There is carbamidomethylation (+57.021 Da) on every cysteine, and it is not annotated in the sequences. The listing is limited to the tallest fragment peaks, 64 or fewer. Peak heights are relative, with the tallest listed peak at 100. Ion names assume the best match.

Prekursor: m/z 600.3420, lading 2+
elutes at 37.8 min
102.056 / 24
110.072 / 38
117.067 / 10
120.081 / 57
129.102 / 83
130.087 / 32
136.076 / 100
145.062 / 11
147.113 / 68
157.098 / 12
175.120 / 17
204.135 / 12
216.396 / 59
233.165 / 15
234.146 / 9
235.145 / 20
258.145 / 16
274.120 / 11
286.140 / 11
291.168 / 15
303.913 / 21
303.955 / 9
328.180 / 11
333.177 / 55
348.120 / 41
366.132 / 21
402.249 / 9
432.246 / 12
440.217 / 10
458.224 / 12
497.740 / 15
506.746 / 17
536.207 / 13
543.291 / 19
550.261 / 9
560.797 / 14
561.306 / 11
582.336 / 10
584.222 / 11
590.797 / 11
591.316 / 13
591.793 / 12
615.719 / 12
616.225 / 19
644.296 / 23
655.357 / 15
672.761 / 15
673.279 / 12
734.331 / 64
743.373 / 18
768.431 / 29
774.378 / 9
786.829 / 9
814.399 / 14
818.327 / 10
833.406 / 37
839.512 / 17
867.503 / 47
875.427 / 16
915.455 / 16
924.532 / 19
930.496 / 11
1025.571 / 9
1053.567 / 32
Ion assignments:
* 129.10 = y1-18
* 147.11 = y1
* 333.18 = y3
* 867.50 = b7
* 130.09 = y1-17
* 1053.57 = b9
* 768.43 = b6
* 102.06 = imm(E)
* 924.53 = b8
* 839.51 = a7
* 258.15 = y2-18
* 655.36 = b5
* 432.25 = y4
* 930.50 = y8
* 286.14 = internal VGE
* 328.18 = b5^2
* 1025.57 = a9
Candidate sequences:
#1 LREQQLVGEK | 0.99
Elemental formula: C51H90N16O17
Precursor neutral mass: 1198.669 Da
Order not fixed by the main ion series: L1-R2, E3-Q5

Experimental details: The sample derives from Mus musculus. Sample details: genotype: wild type; health: healthy. Digestion protease: trypsin. Acquisition: HCD on Q Exactive HF-X.